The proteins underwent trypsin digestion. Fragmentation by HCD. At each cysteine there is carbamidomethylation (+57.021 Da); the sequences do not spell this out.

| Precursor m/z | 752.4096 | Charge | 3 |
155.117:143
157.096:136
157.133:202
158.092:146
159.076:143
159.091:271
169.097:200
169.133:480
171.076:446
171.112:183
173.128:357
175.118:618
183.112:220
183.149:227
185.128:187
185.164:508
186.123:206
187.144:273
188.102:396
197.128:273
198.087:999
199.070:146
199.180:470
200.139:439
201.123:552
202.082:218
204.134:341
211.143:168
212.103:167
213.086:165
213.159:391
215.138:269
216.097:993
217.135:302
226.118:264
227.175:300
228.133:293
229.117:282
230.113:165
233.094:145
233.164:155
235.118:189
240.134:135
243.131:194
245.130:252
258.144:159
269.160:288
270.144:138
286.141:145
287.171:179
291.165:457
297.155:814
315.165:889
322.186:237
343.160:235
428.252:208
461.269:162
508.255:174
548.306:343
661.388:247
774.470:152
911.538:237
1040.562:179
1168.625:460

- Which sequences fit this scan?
  * NTVIIMTSNLGAEHLLSGLSGK (confidence 0.99)

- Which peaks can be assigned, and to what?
  186.12 y2-H2O; 188.10 a2; 198.09 b2-H2O; 199.07 b2-NH3; 204.13 y2; 216.10 b2; 240.13 int(LSG-H2O); 258.14 int(LSG); 287.17 a3; 291.17 y3; 297.16 b3-H2O; 315.17 b3; 322.19 y7-H2O(2+); 428.25 b4; 461.27 y5; 548.31 y6; 661.39 y7; 774.47 y8; 911.54 y9; 1040.56 y10; 1168.63 y12

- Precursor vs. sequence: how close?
  Theory gives m/z 752.4070; the error is then +3.5 ppm.